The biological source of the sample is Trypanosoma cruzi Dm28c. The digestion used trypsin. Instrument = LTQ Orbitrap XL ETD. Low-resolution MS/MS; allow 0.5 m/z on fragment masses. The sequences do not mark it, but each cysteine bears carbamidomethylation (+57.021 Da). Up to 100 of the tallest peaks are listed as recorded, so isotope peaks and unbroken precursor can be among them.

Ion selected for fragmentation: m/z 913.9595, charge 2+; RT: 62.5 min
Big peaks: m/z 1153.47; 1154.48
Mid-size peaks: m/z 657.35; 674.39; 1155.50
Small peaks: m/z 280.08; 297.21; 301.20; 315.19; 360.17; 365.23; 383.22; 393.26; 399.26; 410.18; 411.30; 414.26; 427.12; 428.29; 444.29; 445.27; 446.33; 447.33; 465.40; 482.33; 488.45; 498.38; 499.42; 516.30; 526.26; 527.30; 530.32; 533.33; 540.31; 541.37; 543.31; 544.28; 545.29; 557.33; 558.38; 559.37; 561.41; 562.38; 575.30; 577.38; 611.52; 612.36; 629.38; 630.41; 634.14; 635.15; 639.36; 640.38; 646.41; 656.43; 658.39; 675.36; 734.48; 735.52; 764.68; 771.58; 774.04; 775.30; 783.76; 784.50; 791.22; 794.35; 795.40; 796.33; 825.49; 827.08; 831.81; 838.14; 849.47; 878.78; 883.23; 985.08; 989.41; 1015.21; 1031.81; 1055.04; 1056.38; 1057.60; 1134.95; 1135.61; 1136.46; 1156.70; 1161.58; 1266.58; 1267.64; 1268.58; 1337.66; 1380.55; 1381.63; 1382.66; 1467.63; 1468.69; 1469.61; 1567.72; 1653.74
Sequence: LFVSNLPFDCTSSALR - 99%
PTMs: only the fixed ones
Error: +0.6 ppm
Intensity explained: 66%
Bond coverage: 9 of 15
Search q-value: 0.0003
Protein: RNA-binding protein (TCDM_03380, V5BNY3)
Order not shown by the fragments: L1-F2, F8-D9, C10-S12, A14-R16
Explained peaks:
y10+: 1153.47
y10+ M+1: 1154.48
b6+: 674.39
b6-NH3+: 657.35
y11+: 1266.58
y7+: 794.35
y11+ M+1: 1267.64
b6-NH3+ M+1: 658.39
b13+: 1468.69
y13+: 1467.63
y10++: 577.38
b6-H2O+: 656.43
b6+ M+1: 675.36
y9+: 1056.38
b5-NH3+: 544.28
b12+: 1381.63
y13++: 734.48
y7+ M+1: 795.40
y14++: 783.76
y12+: 1380.55
b5+: 561.41
b13+ M+1: 1469.61
b12+ M+1: 1382.66
b5+ M+1: 562.38
b5-NH3+ M+1: 545.29